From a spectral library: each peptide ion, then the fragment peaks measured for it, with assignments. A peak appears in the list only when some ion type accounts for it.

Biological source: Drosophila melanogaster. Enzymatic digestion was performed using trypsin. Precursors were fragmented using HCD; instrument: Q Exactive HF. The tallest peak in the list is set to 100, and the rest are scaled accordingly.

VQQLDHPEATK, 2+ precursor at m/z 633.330
545.295 <100> "y5"
228.135 <86> "b2"
910.466 <77> "y8"
1021.495 <68> "y9-17"
1038.529 <68> "y9"
682.348 <49> "y6"
797.386 <41> "y7"
211.108 <32> "b2-17"
1020.517 <31> "y9-18"
147.113 <29> "y1"
356.193 <27> "b3"
319.198 <26> "y3"
721.369 <24> "b6"
574.790 <23> "y10-18^2"
248.162 <20> "y2"
101.072 <18> "Q immonium"
511.255 <18> "y9-17^2"
129.103 <17> "y1-18"
664.347 <16> "y6-18"
110.072 <15> "H immonium"
399.187 <15> "y7^2"
130.087 <12> "y1-17"
102.056 <11> "E immonium"
566.290 <11> "b5-18"
P(correct): 99%